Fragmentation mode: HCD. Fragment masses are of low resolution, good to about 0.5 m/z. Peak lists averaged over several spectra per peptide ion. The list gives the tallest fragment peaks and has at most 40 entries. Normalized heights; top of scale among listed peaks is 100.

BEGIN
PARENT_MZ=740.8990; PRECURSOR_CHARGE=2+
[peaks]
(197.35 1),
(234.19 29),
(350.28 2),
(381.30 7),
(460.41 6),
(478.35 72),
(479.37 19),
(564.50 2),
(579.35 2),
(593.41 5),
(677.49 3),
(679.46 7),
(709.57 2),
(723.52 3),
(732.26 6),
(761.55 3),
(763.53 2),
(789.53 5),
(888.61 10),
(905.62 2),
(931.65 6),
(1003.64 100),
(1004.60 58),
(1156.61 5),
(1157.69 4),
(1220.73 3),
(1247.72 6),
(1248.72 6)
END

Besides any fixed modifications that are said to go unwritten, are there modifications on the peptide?
None to report.

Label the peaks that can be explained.
234.19 [y2 +SK], 381.30 [y3 +F], 478.35 [y4 +P], 593.41 [y5 +D], 763.53 [y7 +AV], 1156.61 [y11], 789.53 [b8], 888.61 [b9 +V], 1003.64 [b10 +D], 1247.72 [b12 +PF], 460.41 [y4-H2O], 761.55 [a8], 479.37 [y4 isotope], 1004.60 [b10 isotope], 1157.69 [y11 isotope], 1248.72 [b12 isotope]

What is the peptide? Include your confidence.
* APRPPAQAVDPFSK: 99%

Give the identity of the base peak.
The signal at m/z 1003.64 is annotated b10: the first 10 residues (APRPPAQAVD), charge 1+.

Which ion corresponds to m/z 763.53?
mz=763.53; ion=y7; description=the last 7 residues (AVDPFSK), charge 1+

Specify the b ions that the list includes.
b8, b9, b10 and b12.